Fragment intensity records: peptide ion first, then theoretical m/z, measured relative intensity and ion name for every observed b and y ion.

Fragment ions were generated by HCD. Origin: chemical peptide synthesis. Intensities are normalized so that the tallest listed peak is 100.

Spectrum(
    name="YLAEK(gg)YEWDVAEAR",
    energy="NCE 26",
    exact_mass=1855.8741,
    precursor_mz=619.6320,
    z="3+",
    x=[175.119,246.156,273.156,277.155,348.192,375.199,423.709,446.236,545.304,656.796,660.331,690.831,719.372,755.352,790.871,846.410,847.413,882.436,975.453,1011.478,1138.516,1312.584],
    I=[11,15,4,58,11,19,7,90,48,13,75,38,7,13,100,65,34,8,27,27,32,8],
    annotation=["y1","y2","y5²⁺","b2","b3","y3","y7²⁺","y4","y5","b9²⁺","y6","y10²⁺","b5","y11²⁺","y12²⁺","y7","y13²⁺","b6","y8","b7","y9","b9"]
)

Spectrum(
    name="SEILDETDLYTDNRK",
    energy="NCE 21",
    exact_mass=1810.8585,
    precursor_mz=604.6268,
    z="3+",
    x=[217.082,330.166,417.257,443.250,563.280,627.802,633.331,685.315,687.320,741.857,796.395,798.399,862.921],
    I=[45,19,1,4,3,7,2,53,1,92,1,100,1],
    annotation=["b2","b3","y3","b4","y9²⁺","y10²⁺","y5","y11²⁺","b6","y12²⁺","y6","y13²⁺","y14²⁺"]
)

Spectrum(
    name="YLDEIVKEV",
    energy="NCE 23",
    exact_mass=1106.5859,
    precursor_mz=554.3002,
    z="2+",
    x=[118.086,247.129,277.155,375.224,392.182,472.769,474.292,495.761,521.224,587.376,634.308,716.419,733.377,831.446,861.472,944.530,990.514],
    I=[7,5,40,22,13,2,19,13,12,10,10,13,10,100,4,15,16],
    annotation=["y1","y2","b2","y3","b3","y8²⁺","y4","b8²⁺","b4","y5","b5","y6","b6","y7","b7","y8","b8"]
)

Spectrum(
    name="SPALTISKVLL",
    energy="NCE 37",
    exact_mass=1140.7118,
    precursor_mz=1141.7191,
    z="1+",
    x=[185.092,245.186,256.129,369.213,470.261,472.349,583.345,670.377,798.472,897.540],
    I=[28,4,100,38,44,5,13,5,7,16],
    annotation=["b2","y2","b3","b4","b5","y4","b6","b7","b8","b9"]
)

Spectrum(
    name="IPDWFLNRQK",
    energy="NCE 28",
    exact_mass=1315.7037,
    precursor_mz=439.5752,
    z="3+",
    x=[147.113,211.144,403.238,431.272,496.277,545.315,553.791,602.317,658.399,805.468,991.547,1106.574],
    I=[2,1,3,2,22,8,24,100,8,8,4,2],
    annotation=["y1","b2","y6²⁺","y3","y7²⁺","y4","y8²⁺","y9²⁺","y5","y6","y7","y8"]
)

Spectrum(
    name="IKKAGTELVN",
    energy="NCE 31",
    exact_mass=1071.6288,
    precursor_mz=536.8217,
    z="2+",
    x=[133.061,232.129,242.186,364.719,370.281,421.261,441.318,470.795,480.280,498.340,599.388,728.430,831.457,841.514,940.583,959.552],
    I=[100,37,13,8,5,40,5,59,18,4,6,29,33,62,43,7],
    annotation=["y1","y2","b2","b7²⁺","b3","b8²⁺","b4","b9²⁺","y9²⁺","b5","b6","b7","y8","b8","b9","y9"]
)

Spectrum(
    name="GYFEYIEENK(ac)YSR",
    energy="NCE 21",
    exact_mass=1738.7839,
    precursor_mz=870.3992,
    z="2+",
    x=[175.119,221.092,262.151,368.160,425.214,497.203,595.320,622.301,660.266,686.823,709.363,760.357,773.350,838.405,902.393,967.448,1031.436,1080.532,1145.479,1243.595,1315.584,1372.638,1478.647,1519.706,1565.679],
    I=[7,7,20,22,24,25,10,6,32,6,28,24,36,39,14,100,9,63,3,45,12,15,7,3,3],
    annotation=["y1","b2","y2","b3","y3","b4","y4","y9²⁺","b5","y10²⁺","y5","y11²⁺","b6","y6","b7","y7","b8","y8","b9","y9","b10","y10","b11","y11","b12"]
)